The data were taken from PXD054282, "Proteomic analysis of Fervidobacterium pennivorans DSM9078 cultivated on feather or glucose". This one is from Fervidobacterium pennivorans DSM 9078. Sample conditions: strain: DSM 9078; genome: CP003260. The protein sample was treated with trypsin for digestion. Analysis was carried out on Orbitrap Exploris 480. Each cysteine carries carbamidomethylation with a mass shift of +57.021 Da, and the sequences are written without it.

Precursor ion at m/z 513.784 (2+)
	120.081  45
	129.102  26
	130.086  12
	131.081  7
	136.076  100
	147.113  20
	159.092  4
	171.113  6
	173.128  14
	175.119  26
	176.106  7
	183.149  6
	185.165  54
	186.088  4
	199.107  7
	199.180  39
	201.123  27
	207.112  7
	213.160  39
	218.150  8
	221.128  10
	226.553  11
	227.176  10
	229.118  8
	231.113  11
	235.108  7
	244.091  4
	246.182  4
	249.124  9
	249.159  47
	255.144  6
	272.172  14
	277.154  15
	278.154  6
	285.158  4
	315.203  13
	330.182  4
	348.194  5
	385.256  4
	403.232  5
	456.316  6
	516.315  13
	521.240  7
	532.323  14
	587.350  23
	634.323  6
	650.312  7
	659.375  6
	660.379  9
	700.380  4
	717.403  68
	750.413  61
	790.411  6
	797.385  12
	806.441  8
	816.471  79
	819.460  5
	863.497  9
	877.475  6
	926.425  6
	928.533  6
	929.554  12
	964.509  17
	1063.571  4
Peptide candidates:
  YLYALIDR	0.75
  YLYAIIDR	0.25
Annotation (best match):
m/z 175.119: y1
m/z 403.232: y3
m/z 516.315: y4
m/z 587.350: y5
m/z 750.413: y6
m/z 863.497: y7
m/z 277.154: b2
m/z 249.159: a2
m/z 348.194: LYA internal
m/z 136.076: imm(Y)
Probably co-isolated: LLFTVSAFSKEPAK (3+, m/z 513.29): y1 147.113, y2 218.150, b2 227.176, y3 315.203, y6 659.375, y7 806.441, y8 877.475, y9 964.509, y10 1063.571